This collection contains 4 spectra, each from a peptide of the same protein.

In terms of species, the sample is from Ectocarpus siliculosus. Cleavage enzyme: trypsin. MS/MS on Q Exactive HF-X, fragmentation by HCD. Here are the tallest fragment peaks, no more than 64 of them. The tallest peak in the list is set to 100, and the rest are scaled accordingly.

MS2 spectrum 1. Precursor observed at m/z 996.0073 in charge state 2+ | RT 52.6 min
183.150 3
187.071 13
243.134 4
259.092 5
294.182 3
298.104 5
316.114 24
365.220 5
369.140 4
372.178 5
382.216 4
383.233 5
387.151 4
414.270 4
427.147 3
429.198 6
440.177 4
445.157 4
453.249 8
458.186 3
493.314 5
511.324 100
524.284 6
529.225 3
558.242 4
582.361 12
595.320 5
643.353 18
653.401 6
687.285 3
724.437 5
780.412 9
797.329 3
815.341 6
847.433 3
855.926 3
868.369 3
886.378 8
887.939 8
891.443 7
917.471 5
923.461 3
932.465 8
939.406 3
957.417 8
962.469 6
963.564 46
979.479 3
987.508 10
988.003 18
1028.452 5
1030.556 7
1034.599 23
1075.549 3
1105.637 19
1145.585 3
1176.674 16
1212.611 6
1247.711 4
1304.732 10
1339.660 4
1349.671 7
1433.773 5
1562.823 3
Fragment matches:
  414.270 y4
  511.324 y5
  582.361 y6
  653.401 y7
  724.437 y8
  963.564 y11
  1034.599 y12
  1105.637 y13
  1176.674 y14
  1247.711 y15
  1304.732 y16
  1433.773 y17
  1562.823 y18
  187.071 b2
  316.114 b3
  429.198 b4
  558.242 b5
  687.285 b6
  815.341 b8
  886.378 b9
  957.417 b10
  1028.452 b11
  298.104 b3-H2O
  797.329 b8-H2O
  868.369 b9-H2O
  939.406 b10-H2O
  243.134 int(EI)
  259.092 int(EE)
  294.182 int(PPV)
  365.220 int(APPV)
  372.178 int(EEI)
  387.151 int(EEGA)
  453.249 int(PAAAAA)
Possible peptides:
  GEEIEEGAAAAPAAAAAPPVAK	99%

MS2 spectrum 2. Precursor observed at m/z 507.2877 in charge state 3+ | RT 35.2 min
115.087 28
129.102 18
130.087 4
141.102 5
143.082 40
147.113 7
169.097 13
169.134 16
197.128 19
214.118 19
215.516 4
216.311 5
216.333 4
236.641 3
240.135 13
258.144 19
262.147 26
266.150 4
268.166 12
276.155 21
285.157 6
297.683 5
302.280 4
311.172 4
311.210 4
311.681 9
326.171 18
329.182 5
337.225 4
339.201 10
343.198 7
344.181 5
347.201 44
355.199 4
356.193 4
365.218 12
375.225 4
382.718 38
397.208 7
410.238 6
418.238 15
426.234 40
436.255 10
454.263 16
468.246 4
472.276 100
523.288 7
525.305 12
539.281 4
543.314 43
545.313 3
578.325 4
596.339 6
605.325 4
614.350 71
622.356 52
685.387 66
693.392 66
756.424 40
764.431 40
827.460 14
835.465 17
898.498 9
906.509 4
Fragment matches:
  147.113 y1
  276.155 y2
  375.225 y3
  472.276 y4
  236.641 y4++
  543.314 y5
  614.350 y6
  685.387 y7
  343.198 y7++
  756.424 y8
  827.460 y9
  898.498 y10
  258.144 b2
  355.199 b3
  426.234 b4
  523.288 b5
  262.147 b5++
  622.356 b6
  311.681 b6++
  693.392 b7
  347.201 b7++
  764.431 b8
  382.718 b8++
  835.465 b9
  418.238 b9++
  906.509 b10
  129.102 y1-H2O
  130.087 y1-NH3
  454.263 y4-H2O
  525.305 y5-H2O
  596.339 y6-H2O
  240.135 b2-H2O
  169.097 b3-H2O++
  605.325 b6-NH3
  115.087 int(AA-CO)
  143.082 int(AA)
  169.134 int(PV-CO)
  197.128 int(PV)
  214.118 int(AAA)
  266.150 int(PAP)
  268.166 int(APV)
  285.157 int(AAAA)
  311.172 int(AAAP)
  326.171 int(PVE)
  339.201 int(APVA)
  365.218 int(PAPV)
  397.208 int(APVE)
  410.238 int(PVAAA)
  436.255 int(PAPVA)
Possible peptides:
  KEPAPVAAAAAAPVEK	99%

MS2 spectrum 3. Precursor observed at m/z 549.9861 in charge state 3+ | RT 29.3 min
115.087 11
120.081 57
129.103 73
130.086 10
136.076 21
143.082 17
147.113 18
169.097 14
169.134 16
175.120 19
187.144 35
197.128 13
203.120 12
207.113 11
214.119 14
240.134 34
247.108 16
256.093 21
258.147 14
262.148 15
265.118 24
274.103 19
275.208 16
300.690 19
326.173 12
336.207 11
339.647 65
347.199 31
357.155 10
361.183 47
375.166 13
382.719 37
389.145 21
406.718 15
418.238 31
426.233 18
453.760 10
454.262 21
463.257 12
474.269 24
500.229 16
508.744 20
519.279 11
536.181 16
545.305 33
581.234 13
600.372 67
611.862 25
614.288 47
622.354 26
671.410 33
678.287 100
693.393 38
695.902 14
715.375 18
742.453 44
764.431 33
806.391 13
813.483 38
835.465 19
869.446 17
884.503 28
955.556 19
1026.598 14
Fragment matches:
  147.113 y1
  275.208 y2
  600.372 y5
  300.690 y5++
  671.410 y6
  336.207 y6++
  742.453 y7
  813.483 y8
  955.556 y10
  1026.598 y11
  611.862 y13++
  695.902 y15++
  258.147 b2
  426.233 b4
  262.148 b5++
  622.354 b6
  693.393 b7
  347.199 b7++
  764.431 b8
  382.719 b8++
  835.465 b9
  418.238 b9++
  453.760 b10++
  129.103 y1-H2O
  130.086 y1-NH3
  240.134 b2-H2O
  169.097 b3-H2O++
  115.087 int(AA-CO)
  143.082 int(AA)
  169.134 int(PV-CO)
  197.128 int(PV)
  214.119 int(AAA)
  326.173 int(PVE)
Possible peptides:
  KEPAPVAAAAAAPVEKK	99%

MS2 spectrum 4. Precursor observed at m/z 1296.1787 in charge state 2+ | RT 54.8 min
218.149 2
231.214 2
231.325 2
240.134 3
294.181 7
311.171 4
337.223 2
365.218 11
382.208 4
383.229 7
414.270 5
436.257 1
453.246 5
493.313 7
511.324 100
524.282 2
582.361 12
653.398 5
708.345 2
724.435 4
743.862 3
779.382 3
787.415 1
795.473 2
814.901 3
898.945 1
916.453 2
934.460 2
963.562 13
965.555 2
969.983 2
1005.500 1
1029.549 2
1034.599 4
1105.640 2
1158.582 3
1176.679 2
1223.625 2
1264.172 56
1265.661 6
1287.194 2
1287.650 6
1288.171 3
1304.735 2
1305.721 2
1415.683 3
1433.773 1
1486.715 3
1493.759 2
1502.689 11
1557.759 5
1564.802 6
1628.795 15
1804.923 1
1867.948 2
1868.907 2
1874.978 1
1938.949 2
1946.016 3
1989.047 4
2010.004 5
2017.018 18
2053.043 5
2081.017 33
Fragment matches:
  218.149 y2
  414.270 y4
  511.324 y5
  582.361 y6
  653.398 y7
  724.435 y8
  795.473 y9
  963.562 y11
  1034.599 y12
  1105.640 y13
  1176.679 y14
  1304.735 y16
  1433.773 y17
  787.415 b7
  916.453 b8
  1158.582 b10
  1415.683 b13
  708.345 b13++
  1486.715 b14
  743.862 b14++
  1557.759 b15
  779.382 b15++
  1628.795 b16
  814.901 b16++
  898.945 b18++
  934.460 b19++
  1938.949 b20
  969.983 b20++
  2010.004 b21
  1005.500 b21++
  2081.017 b22
  1223.625 b11-CH4SO
  1493.759 b15-CH4SO
  1564.802 b16-CH4SO
  2053.043 a22
  1264.172 precursor-CH4SO++
  240.134 int(AAP)
  294.181 int(PPV)
  311.171 int(AAAP)
  365.218 int(APPV)
  382.208 int(PAAAA)
  453.246 int(PAAAAA)
Possible peptides:
  IAIM[+15.9949]RGEEIEEGAAAAPAAAAAPPVAK	99%

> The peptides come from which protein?
Uncharacterized protein (Esi_0311_0009, D7FWQ9).

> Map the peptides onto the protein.
IAIMRGEEIEEGAAAAPAAAAAPPVAK (75-101), GEEIEEGAAAAPAAAAAPPVAK (80-101), KEPAPVAAAAAAPVEK (137-152), KEPAPVAAAAAAPVEKK (137-153).

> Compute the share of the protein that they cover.
44 of 250 amino acid residues (18%).